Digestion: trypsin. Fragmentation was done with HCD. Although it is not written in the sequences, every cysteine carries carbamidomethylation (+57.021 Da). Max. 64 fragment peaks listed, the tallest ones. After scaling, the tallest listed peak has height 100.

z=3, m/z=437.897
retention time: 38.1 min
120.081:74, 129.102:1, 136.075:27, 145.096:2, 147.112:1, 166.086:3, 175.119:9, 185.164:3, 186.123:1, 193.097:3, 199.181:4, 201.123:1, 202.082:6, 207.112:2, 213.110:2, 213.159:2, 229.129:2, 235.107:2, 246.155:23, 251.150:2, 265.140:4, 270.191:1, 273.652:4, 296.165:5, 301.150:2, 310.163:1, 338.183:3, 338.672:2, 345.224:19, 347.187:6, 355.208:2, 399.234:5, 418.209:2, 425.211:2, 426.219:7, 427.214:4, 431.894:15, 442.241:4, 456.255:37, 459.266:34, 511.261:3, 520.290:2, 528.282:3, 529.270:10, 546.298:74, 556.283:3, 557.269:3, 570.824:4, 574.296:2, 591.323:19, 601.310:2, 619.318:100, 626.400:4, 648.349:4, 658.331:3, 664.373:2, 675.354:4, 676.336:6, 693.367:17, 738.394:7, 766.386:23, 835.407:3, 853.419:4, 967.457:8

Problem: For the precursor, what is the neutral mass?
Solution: 1310.669 Da, from (m/z − 1.00728) × 3.

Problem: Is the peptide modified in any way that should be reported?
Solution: No modifications to list.

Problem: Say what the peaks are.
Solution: 175.119 = y1+, 246.155 = y2+, 345.224 = y3+, 459.266 = y4+, 546.298 = y5+, 273.652 = y5++, 693.367 = y6+, 347.187 = y6++, 270.191 = b2+, 399.234 = b3+, 456.255 = b4+, 619.318 = b5+, 310.163 = b5++, 766.386 = b6+, 853.419 = b7+, 427.214 = b7++, 967.457 = b8+, 229.129 = y2-NH3+, 442.241 = y4-NH3+, 529.270 = y5-NH3+, 265.140 = y5-NH3++, 675.354 = y6-H2O+, 676.336 = y6-NH3+, 338.183 = y6-H2O++, 338.672 = y6-NH3++, 601.310 = b5-H2O+, 835.407 = b7-H2O+, 418.209 = b7-H2O++, 591.323 = a5+, 738.394 = a6+, 431.894 = p-H2O+++, 202.082 = internal-SN, 207.112 = internal-FS-CO, 235.107 = internal-FS, 301.150 = internal-SNV, 120.081 = imm. F, 136.075 = imm. Y

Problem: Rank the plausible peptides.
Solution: {"RLEGYFSNVAR": "99%"}

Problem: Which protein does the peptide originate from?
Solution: Cadherin EGF LAG seven-pass G-type receptor 1 (CELSR1, Q9NYQ6), residues 2219 to 2229.

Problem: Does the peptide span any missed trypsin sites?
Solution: Count: 1. Location: after R1.

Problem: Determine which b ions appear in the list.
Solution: b2, b3, b4, b5, b6, b7 and b8.

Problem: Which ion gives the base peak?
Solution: m/z 619.318 is identified as b5+, representing the first 5 residues (RLEGY), charge 1+.